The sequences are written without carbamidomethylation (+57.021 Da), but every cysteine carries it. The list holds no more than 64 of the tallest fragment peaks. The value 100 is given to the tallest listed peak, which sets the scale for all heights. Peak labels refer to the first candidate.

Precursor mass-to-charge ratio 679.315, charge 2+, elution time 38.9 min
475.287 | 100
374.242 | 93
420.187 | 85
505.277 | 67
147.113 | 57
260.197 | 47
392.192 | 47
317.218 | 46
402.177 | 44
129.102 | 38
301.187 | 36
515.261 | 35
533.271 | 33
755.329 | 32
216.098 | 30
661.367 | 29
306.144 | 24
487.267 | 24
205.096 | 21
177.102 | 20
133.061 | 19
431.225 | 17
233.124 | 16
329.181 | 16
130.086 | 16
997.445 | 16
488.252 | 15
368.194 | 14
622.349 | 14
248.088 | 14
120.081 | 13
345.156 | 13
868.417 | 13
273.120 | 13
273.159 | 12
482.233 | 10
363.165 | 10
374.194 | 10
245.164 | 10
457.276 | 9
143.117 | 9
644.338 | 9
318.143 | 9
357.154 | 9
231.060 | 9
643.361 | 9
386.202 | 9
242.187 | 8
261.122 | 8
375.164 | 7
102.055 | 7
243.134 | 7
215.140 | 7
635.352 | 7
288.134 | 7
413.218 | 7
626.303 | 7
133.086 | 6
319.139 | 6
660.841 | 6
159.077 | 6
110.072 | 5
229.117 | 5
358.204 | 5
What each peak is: 755.329: b8, 133.061: y1, 997.445: b10, 248.088: y2, 868.417: b9, 482.233: b5, 231.060: y2-NH3, 102.055: immonium E, 110.072: immonium H
Peptide call: HSSAVSGEIEIDN
Posterior probability: 85%
Backbone bonds with an ion: 6 of 12
From protein: Viral coat protein P2 N-terminal domain-containing protein (EAY07_15855, A0AAW4ARE3)
Protein positions: 149-161
Measured neutral mass: 1356.615 Da
Cleavage: one end was not made by the enzyme

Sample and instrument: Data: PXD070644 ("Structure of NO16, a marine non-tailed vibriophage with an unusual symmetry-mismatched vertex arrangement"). The study's record names Vibrio anguillarum and Elsinorevirus NO16. Experimental condition: strain: NO16; material: purified virions; extract: S-Trap trypsin digestion; genome: MH730557. Digestion: trypsin. Fragment spectra were generated by HCD and measured on Orbitrap Exploris 240.